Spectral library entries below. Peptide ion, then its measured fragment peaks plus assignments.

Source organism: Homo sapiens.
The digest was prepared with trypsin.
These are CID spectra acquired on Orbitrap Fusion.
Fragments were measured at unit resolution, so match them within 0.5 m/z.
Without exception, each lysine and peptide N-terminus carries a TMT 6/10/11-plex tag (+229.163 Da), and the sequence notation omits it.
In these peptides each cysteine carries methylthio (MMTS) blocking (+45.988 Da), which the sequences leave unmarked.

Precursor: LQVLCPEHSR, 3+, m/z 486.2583
175.2, 4 <y_1>
227.3, 3
230.2, 4
262.1, 5 <y_2>
280.7, 7
281.4, 4
285.7, 6
313.2, 69 <y_5^2>
314.1, 6
342.1, 23
343.1, 6
374.2, 5
376.2, 10
387.7, 48 <y_6^2>
399.2, 15 <y_3>
416.6, 5
428.7, 4
435.5, 4
444.3, 11 <y_7^2>
448.1, 9
449.0, 6
450.2, 6
451.4, 6
457.3, 6
460.8, 4
463.5, 3
464.8, 11
465.9, 3
468.3, 18
469.2, 8
470.2, 22
471.4, 31 <b_2>
473.2, 4
474.1, 3
474.7, 5
475.6, 5
476.6, 4
477.4, 19
480.3, 23 <precursor-H2O^3>
528.3, 11 <y_4>
540.4, 3
542.2, 7
560.3, 8
561.4, 8
569.3, 4
570.4, 81 <b_3>
571.5, 11 <b_3+i>
577.5, 11
595.8, 4
598.3, 5 <b_8^2>
625.3, 100 <y_5>
626.4, 15 <y_5+i>
652.0, 3
652.8, 4
653.6, 4
683.5, 56 <b_4>
684.6, 8 <b_4+i>
746.3, 4
747.6, 4
774.3, 49 <y_6>
775.4, 5 <y_6+i>
816.9, 9
832.5, 32 <b_5>
833.7, 4 <b_5+i>
Match confidence: 0.99

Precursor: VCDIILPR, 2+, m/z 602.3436
212.2, 6
229.2, 4
230.1, 17
255.2, 19 <y_2-NH3>
272.1, 9 <y_2>
329.3, 14 <b_1>
368.5, 5
376.4, 16
377.4, 7
444.2, 4
448.5, 4
474.4, 7
475.2, 5
475.8, 4
478.3, 10 <b_2>
510.3, 11
521.4, 6
523.8, 4
542.5, 10
551.3, 6
554.7, 5
562.1, 5
566.4, 5
584.1, 15
584.9, 9
585.6, 4
590.6, 15
592.1, 11
593.3, 100
594.8, 7
596.4, 33
611.4, 89 <y_5>
612.3, 11 <y_5+i>
616.4, 5
624.0, 5
630.4, 4
640.9, 7
641.8, 4
642.8, 5
657.4, 6
660.3, 4
665.6, 19
677.3, 4
686.6, 4
706.4, 46 <b_4>
712.8, 4
714.8, 4
715.6, 11
763.7, 4
775.3, 4
799.3, 5
819.5, 24 <b_5>
875.5, 24 <y_7>
876.5, 4 <y_7+i>
877.6, 4
919.1, 4
932.7, 48 <b_6>
974.4, 10
1031.6, 4
1046.7, 6
1047.6, 12
1048.6, 19
1049.4, 10
1050.4, 5
Match confidence: 0.99